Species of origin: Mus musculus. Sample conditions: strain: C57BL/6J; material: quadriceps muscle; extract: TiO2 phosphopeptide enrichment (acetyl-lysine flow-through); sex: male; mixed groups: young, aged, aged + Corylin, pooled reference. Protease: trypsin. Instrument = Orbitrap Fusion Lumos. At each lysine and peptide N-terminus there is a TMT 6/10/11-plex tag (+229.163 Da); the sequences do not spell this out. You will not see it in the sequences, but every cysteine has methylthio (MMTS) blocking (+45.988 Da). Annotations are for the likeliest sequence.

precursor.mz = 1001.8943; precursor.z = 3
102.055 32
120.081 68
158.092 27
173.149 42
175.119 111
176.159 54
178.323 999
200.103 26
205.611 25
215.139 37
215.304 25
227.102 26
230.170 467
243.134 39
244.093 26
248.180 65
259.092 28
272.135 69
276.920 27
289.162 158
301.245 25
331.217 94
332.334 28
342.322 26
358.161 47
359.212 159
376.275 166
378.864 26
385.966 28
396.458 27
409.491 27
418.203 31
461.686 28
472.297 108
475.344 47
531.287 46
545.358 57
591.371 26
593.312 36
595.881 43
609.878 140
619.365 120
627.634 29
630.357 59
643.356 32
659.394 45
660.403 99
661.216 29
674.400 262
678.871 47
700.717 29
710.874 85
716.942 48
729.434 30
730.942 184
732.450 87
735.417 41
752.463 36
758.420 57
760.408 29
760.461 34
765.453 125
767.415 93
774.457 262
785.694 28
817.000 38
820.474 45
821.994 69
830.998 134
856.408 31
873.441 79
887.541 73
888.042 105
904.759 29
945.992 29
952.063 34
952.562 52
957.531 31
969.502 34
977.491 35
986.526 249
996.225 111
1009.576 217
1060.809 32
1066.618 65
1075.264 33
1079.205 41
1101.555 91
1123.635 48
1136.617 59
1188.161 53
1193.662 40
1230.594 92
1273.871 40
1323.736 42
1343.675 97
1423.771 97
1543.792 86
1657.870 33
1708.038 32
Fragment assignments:
* 175.119 = y1 +R
* 289.162 = y2 +N
* 418.203 = y3 +E
* 531.287 = y4 +I
* 630.357 = y5 +V
* 758.420 = y6 +Q
* 873.441 = y7 +N[Deamidated]
* 986.526 = y8 +L
* 1101.555 = y9 +D
* 1230.594 = y10 +E
* 1343.675 = y11 +L
* 1543.792 = y13 +SL
* 1136.617 = y17^2
* 359.212 = b1 +E
* 472.297 = b2 +L
* 619.365 = b3 +F
* 732.450 = b4 +L
* 545.358 = b5^2 +K
* 609.878 = b6^2 +E
* 674.400 = b7^2 +E
* 730.942 = b8^2 +I
* 774.457 = b9^2 +S
* 830.998 = b10^2 +L
* 887.541 = b11^2 +L
* 952.063 = b12^2 +E
* 1009.576 = b13^2 +D
* 1123.635 = b15^2 +LN[Deamidated]
* 158.092 = y1-17
* 272.135 = y2-17
* 856.408 = y7-17
* 969.502 = y8-17
* 765.453 = b9-18^2
* 821.994 = b10-18^2
* 331.217 = a1
* 591.371 = a3
* 996.225 = p-17^3
* 215.139 = internal-EI-28
* 243.134 = internal-EI
* 244.093 = internal-N[Deamidated]Q
* 259.092 = internal-EE
* 358.161 = internal-LED
* 729.434 = internal-LKEE
* 102.055 = imm(E)
* 120.081 = imm(F)
* 230.170 = whole tag
* 888.042 = b11^2 isotope
* 952.562 = b12^2 isotope
Peptide: ELFLKEEISLLEDLN[Deamidated]QVIENR (highly likely, 95%); or ELFLKEEISLLEDLNQ[Deamidated]VIENR (less likely, 5%)
Molecular formula: C129[13C]8H225N29[15N]2O43; Monoisotopic mass: 3002.6582 Da; Mass error: +1.0 ppm; Protein: Sarcalumenin (Srl, Q7TQ48); Position in protein: 304-324; Order taken from the database: none